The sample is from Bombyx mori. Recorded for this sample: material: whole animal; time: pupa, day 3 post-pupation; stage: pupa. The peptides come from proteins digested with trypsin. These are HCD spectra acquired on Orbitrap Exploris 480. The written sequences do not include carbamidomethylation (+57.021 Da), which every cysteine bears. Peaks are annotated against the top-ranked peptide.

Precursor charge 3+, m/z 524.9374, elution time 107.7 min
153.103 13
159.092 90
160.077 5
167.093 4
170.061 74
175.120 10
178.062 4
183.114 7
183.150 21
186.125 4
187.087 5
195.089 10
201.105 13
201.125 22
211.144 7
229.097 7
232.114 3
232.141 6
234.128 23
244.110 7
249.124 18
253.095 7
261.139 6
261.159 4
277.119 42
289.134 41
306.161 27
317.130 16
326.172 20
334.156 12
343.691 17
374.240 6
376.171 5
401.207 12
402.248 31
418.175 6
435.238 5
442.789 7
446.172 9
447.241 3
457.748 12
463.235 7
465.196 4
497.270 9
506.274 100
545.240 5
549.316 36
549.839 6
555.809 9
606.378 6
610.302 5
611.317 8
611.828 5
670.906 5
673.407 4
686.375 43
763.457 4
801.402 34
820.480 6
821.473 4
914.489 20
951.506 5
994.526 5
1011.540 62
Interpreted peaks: {"159.09": "imm(W)", "175.12": "y1", "183.15": "int PL-CO", "211.14": "int PL", "232.14": "y2", "249.12": "int FE-CO", "253.10": "int DH", "277.12": "int FE", "306.16": "a2", "326.17": "int EVP", "334.16": "b2", "343.69": "y6(2+)", "401.21": "y7(2+)", "402.25": "y4", "457.75": "y8(2+)", "463.24": "int PLDH", "497.27": "y9-H2O(2+)", "506.27": "y9(2+)", "549.32": "y5", "555.81": "y10(2+)", "610.30": "int PLDHF", "686.38": "y6", "801.40": "y7", "914.49": "y8", "1011.54": "y9"}
Best hit: WFEVPLDHFGLGR
Confidence: secure
Molecular formula: C76H105N19O18
Calculated monoisotopic mass: 1571.7885 Da
Mass error: +1.2 ppm
Cleavages seen: 10 of 12
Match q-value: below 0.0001
Neutral mass: 1571.790 Da